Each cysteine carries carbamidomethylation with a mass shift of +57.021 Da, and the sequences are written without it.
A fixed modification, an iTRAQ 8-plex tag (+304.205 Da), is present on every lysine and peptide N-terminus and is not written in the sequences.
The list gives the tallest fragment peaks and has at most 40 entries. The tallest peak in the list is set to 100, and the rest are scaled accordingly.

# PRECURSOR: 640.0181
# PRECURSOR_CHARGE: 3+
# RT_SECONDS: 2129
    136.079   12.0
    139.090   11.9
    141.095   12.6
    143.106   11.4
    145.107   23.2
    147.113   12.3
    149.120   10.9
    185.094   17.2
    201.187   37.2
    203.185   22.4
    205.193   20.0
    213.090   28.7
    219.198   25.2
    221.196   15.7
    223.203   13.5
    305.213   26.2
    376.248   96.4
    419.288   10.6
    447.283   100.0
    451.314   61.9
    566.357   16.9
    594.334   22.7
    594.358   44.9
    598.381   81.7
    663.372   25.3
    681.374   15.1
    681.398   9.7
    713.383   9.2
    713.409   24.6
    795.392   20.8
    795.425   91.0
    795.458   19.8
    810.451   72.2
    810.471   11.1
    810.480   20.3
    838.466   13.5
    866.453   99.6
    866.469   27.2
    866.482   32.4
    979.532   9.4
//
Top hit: AAFSNALEPDFK (very strong)
Chemical formula: C74[13C]14H136N20[15N]2O25; Monoisotopic mass: 1917.0457 Da; Precursor error: -6.9 ppm; Share of listed intensity explained: 53%; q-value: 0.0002; Species: Felis catus; Neutral mass: 1917.032 Da; Order taken from the database: none
Peaks accounted for: cleaved tag at 305.213, b1 at 376.248, a2 at 419.288, b2 at 447.283, y1 at 451.314, a3 at 566.357, b3 at 594.358, y2 at 598.381, b4-H2O at 663.372, b4 at 681.398, y3 at 713.409, b5 at 795.425, y4 at 810.471, a6 at 838.466, b6 at 866.469, b7 at 979.532

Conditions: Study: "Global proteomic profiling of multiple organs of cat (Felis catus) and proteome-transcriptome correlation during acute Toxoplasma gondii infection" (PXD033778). Organism of origin: Felis catus. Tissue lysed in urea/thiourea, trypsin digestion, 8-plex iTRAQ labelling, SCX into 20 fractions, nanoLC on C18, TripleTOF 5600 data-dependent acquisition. Conditions of this sample: time: 7 days post-infection. The enzyme used for digestion was trypsin. Measurements were performed with TripleTOF 5600 as the instrument.